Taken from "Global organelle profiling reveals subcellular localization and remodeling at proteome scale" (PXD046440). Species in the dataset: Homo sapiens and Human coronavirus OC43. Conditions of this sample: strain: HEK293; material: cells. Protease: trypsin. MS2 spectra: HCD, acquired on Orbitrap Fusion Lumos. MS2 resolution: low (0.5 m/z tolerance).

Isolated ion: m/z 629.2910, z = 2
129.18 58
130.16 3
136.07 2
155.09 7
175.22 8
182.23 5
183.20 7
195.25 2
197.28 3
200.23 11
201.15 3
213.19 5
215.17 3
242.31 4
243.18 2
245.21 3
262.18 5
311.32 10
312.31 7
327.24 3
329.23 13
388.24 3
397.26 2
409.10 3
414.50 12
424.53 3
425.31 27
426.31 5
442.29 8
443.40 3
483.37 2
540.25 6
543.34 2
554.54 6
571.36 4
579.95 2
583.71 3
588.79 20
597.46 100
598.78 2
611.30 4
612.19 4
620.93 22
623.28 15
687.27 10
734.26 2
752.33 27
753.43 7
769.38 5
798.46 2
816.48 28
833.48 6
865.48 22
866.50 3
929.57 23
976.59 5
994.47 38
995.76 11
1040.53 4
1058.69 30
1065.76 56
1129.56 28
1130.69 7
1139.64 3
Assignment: KAEIEM(+15.99)DYSR (confidence 0.99)
Mods: oxidation on M6
Calculated mass: 1256.5707 Da
Error: -2.6 ppm
Intensity explained: 35%
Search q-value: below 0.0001
Order not fixed by the main ion series: none
Marked peaks: 136.07 -> imm Y | 175.22 -> y1 | 182.23 -> b2-H2O | 183.20 -> b2-NH3 | 200.23 -> b2 | 245.21 -> y2-NH3 | 262.18 -> y2 | 311.32 -> b3-H2O | 329.23 -> b3 | 414.50 -> a4 | 425.31 -> y3 or b4-NH3 | 442.29 -> b4 | 443.40 -> b4+i | 540.25 -> y4 | 571.36 -> b5 | 687.27 -> y5 | 798.46 -> y6-H2O | 816.48 -> y6 or b7-NH3 | 833.48 -> b7 | 929.57 -> y7 | 1040.53 -> y8-H2O | 1058.69 -> y8 | 1129.56 -> y9 | 1130.69 -> y9+i